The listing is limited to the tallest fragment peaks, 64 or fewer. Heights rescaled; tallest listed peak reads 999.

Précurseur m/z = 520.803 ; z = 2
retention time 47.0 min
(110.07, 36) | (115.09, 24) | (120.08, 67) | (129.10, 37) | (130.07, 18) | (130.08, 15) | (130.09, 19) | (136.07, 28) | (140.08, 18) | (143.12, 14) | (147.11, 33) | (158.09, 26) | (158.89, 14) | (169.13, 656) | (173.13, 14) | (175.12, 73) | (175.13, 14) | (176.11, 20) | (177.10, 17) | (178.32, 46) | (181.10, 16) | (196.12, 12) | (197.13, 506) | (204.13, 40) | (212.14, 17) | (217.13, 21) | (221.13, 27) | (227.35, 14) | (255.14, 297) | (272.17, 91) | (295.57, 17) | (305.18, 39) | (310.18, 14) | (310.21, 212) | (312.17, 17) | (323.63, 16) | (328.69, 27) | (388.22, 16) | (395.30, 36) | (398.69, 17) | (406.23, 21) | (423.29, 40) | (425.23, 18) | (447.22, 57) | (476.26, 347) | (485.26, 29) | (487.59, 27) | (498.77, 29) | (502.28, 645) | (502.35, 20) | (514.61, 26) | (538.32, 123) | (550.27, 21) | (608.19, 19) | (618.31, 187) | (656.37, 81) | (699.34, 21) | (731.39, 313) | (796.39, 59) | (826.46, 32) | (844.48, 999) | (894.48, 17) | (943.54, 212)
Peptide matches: {"PVLLDPTTGK": "99%"}
Monoisotopic mass: 1039.5914 Da
Share of listed intensity explained: 59%
Backbone bonds with an ion: 9 of 9
Precursor neutral mass: 1039.591 Da
Residues whose order the peaks leave open: none
Peak labels:
(110.07, 36) <unknown> | (115.09, 24) <unknown> | (120.08, 67) <unknown> | (129.10, 37) <y1-H2O> | (130.07, 18) <unknown> | (130.08, 15) <unknown> | (130.09, 19) <y1-NH3> | (136.07, 28) <unknown> | (140.08, 18) <unknown> | (143.12, 14) <unknown> | (147.11, 33) <y1> | (158.09, 26) <unknown> | (158.89, 14) <unknown> | (169.13, 656) <a2> | (173.13, 14) <unknown> | (175.12, 73) <unknown> | (175.13, 14) <unknown> | (176.11, 20) <unknown> | (177.10, 17) <unknown> | (178.32, 46) <unknown> | (181.10, 16) <unknown> | (196.12, 12) <unknown> | (197.13, 506) <b2> | (204.13, 40) <y2> | (212.14, 17) <unknown> | (217.13, 21) <unknown> | (221.13, 27) <unknown> | (227.35, 14) <unknown> | (255.14, 297) <unknown> | (272.17, 91) <unknown> | (295.57, 17) <unknown> | (305.18, 39) <y3> | (310.18, 14) <unknown> | (310.21, 212) <b3> | (312.17, 17) <unknown> | (323.63, 16) <unknown> | (328.69, 27) <unknown> | (388.22, 16) <y4-H2O> | (395.30, 36) <a4> | (398.69, 17) <unknown> | (406.23, 21) <y4> | (423.29, 40) <b4> | (425.23, 18) <unknown> | (447.22, 57) <unknown> | (476.26, 347) <unknown> | (485.26, 29) <unknown> | (487.59, 27) <unknown> | (498.77, 29) <unknown> | (502.28, 645) <unknown> | (502.35, 20) <unknown> | (514.61, 26) <unknown> | (538.32, 123) <b5> | (550.27, 21) <unknown> | (608.19, 19) <unknown> | (618.31, 187) <y6> | (656.37, 81) <unknown> | (699.34, 21) <unknown> | (731.39, 313) <y7> | (796.39, 59) <unknown> | (826.46, 32) <y8-H2O> | (844.48, 999) <y8> | (894.48, 17) <unknown> | (943.54, 212) <y9>

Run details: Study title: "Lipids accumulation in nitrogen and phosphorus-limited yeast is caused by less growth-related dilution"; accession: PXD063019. The study covers Yarrowia lipolytica and Rhodotorula toruloides. Recorded for this sample: strain: IFO0880; material: cells; method: label-free data-dependent acquisition, Orbitrap Fusion Lumos. Digestion: trypsin. The peptide ions were fragmented by HCD.